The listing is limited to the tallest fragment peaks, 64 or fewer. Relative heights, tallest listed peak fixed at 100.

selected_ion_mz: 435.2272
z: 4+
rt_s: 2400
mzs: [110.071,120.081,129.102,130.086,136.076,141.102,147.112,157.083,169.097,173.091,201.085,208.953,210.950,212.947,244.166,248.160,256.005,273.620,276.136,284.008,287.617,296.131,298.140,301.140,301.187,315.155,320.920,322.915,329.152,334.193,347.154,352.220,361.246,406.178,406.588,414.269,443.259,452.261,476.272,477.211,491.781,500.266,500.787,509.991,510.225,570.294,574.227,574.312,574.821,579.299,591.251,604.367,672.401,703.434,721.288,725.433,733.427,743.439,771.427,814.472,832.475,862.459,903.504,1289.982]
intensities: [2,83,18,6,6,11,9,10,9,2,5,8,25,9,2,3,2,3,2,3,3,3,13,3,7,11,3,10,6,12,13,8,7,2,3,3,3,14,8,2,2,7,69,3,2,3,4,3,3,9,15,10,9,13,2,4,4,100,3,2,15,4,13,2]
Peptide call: M(+15.99)KNSNFPAEVKDLTK (prob. 99%)
Molecular formula: C75H124N20O25S; Theoretical neutral mass: 1736.8767 Da; Explained intensity: 56%; Source protein: Dedicator of cytokinesis protein 10 (DOCK10, Q96BY6); Protein positions: 1645-1659; Species: Homo sapiens; Observed mass: 1736.880 Da
Interpreted peaks: 120.081: immonium F, 129.102: y1-H2O, 130.086: y1-NH3, 141.102: int PA-CO, 147.112: y1, 169.097: int PA, 173.091: int AE-CO, 201.085: int AE, 248.160: y2, 276.136: b2, 287.617: b5-NH3++, 296.131: b5++, 298.140: int PAE, 334.193: y9+++, 352.220: y6++, 361.246: y3, 443.259: y8-H2O++, 452.261: y8++, 476.272: y4, 477.211: b4, 491.781: y9-H2O++, 500.787: y9++, 574.227: b5-NH3, 591.251: b5, 604.367: y5, 703.434: y6, 814.472: y7-H2O, 832.475: y7, 903.504: y8

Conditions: This one is from Homo sapiens. The experiment used HCD for fragmentation.